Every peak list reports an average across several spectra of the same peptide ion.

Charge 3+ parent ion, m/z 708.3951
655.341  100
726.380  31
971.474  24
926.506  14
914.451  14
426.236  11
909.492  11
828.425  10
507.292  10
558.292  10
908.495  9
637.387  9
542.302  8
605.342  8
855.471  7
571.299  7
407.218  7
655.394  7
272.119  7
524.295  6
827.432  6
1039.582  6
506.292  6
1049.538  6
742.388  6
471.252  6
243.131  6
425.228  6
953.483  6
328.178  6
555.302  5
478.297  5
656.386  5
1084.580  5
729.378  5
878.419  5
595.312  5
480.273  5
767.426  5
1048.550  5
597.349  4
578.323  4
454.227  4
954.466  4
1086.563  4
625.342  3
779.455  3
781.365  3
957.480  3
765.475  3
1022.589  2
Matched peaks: 471.252 [y4]; 558.292 [y5]; 655.341 [y6]; 328.178 [y6++]; 726.380 [y7]; 827.432 [y8]; 914.451 [y9]; 971.474 [y10]; 1084.580 [y11]; 243.131 [b2]; 542.302 [b5]; 655.394 [b6]; 855.471 [b8]; 926.506 [b9]; 1039.582 [b10]; 454.227 [y4-NH3]; 953.483 [y10-H2O]; 954.466 [y10-NH3]; 425.228 [b4-H2O]; 524.295 [b5-H2O]; 637.387 [b6-H2O]; 908.495 [b9-H2O]; 272.119 [int EAA]; 656.386 [b6 13C]; 909.492 [b9-H2O 13C]
Rank 1: ELLSVIEAALLGSTAPSPAQR [near certain, 99%]
Formula: C93H159N25O31 | Calculated mass: 2122.1634 Da | Share of listed intensity explained: 69% | Cleavages seen: 13 of 20 | Order taken from the database: E1-L2, L3-V5, E7-A8, P18-R21

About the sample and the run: Origin (species): Zea mays. Fragmentation used: CID.